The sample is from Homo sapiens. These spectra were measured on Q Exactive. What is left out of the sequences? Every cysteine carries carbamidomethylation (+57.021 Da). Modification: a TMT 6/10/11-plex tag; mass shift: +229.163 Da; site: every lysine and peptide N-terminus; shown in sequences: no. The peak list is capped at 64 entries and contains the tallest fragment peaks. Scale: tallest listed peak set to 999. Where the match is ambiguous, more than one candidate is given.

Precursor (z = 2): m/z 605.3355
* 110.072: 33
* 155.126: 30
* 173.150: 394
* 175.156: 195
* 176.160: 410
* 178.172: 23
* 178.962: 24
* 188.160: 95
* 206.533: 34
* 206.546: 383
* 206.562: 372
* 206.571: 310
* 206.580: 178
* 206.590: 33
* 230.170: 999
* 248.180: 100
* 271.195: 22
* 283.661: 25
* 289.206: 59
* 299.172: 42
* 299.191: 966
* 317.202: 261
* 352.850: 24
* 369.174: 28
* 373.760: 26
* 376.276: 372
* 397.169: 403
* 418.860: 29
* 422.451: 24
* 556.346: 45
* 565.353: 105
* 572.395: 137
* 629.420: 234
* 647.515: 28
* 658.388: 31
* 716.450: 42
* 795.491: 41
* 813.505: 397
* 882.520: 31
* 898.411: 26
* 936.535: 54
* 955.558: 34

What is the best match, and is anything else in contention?
1. S(ph)PSGPVK, 0.99

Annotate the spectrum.
376.276 y1, 572.395 y3, 629.420 y4, 716.450 y5, 813.505 y6, 397.169 b1, 795.491 y6-18, 369.174 a1, 556.346 precursor-98^2, 230.170 intact tag

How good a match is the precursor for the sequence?
The calculated m/z is 605.3359, so the error is -0.6 ppm.

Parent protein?
Ashwin (C2orf49, Q9BVC5), residues 182 to 188.